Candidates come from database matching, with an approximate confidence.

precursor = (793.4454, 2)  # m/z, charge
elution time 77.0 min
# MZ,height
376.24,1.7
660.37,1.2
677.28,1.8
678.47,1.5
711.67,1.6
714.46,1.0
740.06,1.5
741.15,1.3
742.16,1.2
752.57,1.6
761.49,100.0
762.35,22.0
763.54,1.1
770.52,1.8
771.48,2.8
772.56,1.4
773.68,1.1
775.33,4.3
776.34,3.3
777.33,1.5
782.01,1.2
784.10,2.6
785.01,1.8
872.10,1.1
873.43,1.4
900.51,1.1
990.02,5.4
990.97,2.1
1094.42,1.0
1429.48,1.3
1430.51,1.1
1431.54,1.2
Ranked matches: {"(tmt)-GTLGGM(ox)FGMLK(tmt)": "90%"}
Modifications: a TMT 6/10/11-plex tag on the N-terminus, oxidation on M6 and a TMT 6/10/11-plex tag on K11
Share of listed intensity explained: 0%
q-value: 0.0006
Observed mass: 1584.876 Da
Order not fixed by the main ion series: G1-K11
Assigned peaks: none made

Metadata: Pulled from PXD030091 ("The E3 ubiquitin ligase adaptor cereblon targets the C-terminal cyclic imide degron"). Organisms in this study: Homo sapiens and Bos taurus. Conditions of this sample: strain: MM.1S; material: cells. Protease used: trypsin. Measured on Orbitrap Fusion Lumos (CID). Low-resolution MS/MS; allow 0.5 m/z on fragment masses.